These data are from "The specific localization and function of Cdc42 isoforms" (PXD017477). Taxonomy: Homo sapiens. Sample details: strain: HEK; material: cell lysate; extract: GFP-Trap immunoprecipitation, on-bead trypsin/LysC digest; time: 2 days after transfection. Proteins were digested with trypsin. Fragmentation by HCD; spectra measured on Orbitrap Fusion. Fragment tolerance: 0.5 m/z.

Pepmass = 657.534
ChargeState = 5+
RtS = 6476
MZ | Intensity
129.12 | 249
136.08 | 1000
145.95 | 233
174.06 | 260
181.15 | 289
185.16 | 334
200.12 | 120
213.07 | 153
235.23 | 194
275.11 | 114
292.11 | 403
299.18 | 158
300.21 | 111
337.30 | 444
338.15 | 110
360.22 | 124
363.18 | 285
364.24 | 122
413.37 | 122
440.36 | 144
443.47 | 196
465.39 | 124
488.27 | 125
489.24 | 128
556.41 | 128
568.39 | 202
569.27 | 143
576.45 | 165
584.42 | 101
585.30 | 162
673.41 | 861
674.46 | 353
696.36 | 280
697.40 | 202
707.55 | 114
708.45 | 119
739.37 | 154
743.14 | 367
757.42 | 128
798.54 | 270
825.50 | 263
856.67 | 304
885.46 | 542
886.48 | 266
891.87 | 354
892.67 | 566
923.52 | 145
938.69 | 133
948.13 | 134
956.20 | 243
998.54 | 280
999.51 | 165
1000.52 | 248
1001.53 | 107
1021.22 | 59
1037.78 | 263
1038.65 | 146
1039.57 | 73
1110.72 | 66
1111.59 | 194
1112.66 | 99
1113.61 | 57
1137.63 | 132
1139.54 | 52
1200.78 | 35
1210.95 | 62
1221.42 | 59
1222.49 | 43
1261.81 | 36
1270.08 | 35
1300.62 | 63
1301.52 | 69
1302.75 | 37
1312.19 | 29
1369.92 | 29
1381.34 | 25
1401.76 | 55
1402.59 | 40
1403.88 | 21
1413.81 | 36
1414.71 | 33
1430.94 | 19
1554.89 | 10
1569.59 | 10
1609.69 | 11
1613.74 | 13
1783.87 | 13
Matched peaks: {"y4": 489.24, "y5": 576.45, "y6": 673.41, "y6^2": 337.30, "y8": 885.46, "y8^2": 443.47, "y9": 1000.52, "y10": 1137.63, "y11": 1300.62, "y12": 1413.81, "y12^2": 707.55, "y13^2": 743.14, "y15^2": 856.67, "y16^2": 891.87, "y17^2": 956.20, "b1": 174.06, "b3": 360.22, "b7": 757.42, "b9": 998.54, "b10": 1111.59, "b10^2": 556.41, "b7-18": 739.37, "b14-18": 1554.89, "a2": 275.11, "y18^2 or y28^3": 1037.78, "immonium Y": 136.08, "y6 iso1": 674.46, "y8 iso1": 886.48, "b9 iso1": 999.51, "y9 iso1": 1001.53, "b10 iso1": 1112.66, "y12 iso1": 1414.71}
Putative IDs:
  [Acetyl]-MEGAKPTLQLVYQAVQALYHDPDPSGKER [high]
Chemical formula: C145H227N39O46S; Calculated mass: 3282.6343 Da; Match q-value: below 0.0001; Protein's organism: Homo sapiens; Observed mass: 3282.634 Da